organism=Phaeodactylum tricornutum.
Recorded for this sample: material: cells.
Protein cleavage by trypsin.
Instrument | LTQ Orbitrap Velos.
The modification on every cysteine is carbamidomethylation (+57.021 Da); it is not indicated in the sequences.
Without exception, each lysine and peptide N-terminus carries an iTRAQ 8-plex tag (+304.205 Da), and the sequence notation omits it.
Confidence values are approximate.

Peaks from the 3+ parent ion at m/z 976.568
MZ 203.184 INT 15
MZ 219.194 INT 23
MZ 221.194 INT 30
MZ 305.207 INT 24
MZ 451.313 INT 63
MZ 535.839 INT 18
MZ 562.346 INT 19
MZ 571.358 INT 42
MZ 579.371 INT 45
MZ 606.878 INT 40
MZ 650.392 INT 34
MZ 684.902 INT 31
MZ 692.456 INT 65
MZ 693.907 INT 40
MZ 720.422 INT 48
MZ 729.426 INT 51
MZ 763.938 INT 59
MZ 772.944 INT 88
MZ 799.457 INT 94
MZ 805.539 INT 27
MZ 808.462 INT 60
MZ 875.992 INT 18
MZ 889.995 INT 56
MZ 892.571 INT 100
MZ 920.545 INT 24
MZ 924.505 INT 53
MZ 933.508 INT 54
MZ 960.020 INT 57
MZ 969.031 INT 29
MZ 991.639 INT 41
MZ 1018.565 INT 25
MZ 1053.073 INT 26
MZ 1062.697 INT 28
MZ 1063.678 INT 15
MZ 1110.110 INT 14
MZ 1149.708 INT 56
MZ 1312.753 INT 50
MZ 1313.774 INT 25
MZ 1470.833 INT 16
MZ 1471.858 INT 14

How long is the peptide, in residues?
The peptide has 20 residues.

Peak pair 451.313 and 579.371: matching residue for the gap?
The residue mass of glutamine (Q) is 128.059, which matches the gap of 128.058.

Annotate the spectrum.
y1 at 451.31, y2 at 579.37, y3 at 692.46, y4 at 805.54, y5 at 892.57, y6 at 991.64, y8 at 1149.71, y9 at 1312.75, y11 at 1470.83, b4(2+) at 535.84, b5(2+) at 571.36, b6(2+) at 606.88, b7(2+) at 650.39, b8(2+) at 693.91, b9(2+) at 729.43, b10(2+) at 772.94, b11(2+) at 808.46, b12(2+) at 890.00, b13(2+) at 933.51, b14(2+) at 969.03, b15(2+) at 1018.57, y2-17 at 562.35, b8-18(2+) at 684.90, b9-18(2+) at 720.42, b10-18(2+) at 763.94, b11-18(2+) at 799.46, b13-18(2+) at 924.51, b14-18(2+) at 960.02, b16-18(2+) at 1053.07, b17-17(2+) at 1110.11

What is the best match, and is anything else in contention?
KGYLAASSASAYSAVSLLQK 99%